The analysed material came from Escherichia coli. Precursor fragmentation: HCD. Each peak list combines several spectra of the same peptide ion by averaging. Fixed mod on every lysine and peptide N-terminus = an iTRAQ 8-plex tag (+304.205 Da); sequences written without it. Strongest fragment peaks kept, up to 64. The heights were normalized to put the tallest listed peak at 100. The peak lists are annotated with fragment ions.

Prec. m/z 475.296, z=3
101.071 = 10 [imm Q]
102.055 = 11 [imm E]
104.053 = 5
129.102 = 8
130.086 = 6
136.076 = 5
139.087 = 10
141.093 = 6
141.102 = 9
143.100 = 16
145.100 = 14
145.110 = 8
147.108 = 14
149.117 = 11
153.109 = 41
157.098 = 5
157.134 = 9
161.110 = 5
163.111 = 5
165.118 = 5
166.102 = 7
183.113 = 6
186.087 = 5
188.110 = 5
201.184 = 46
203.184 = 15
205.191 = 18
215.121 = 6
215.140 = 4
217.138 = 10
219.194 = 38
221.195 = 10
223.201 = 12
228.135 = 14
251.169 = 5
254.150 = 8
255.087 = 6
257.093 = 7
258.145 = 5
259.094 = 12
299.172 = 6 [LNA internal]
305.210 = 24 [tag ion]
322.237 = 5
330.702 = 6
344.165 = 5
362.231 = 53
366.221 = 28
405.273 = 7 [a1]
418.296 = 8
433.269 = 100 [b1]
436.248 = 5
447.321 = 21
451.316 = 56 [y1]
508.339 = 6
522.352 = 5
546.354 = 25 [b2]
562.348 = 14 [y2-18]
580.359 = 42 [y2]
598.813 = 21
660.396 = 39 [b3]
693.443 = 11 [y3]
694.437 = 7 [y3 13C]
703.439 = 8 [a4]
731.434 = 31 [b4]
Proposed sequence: QLNALEK (0.99)
Elemental formula: C49[13C]14H110N16[15N]2O18 | Bond coverage: 6 of 6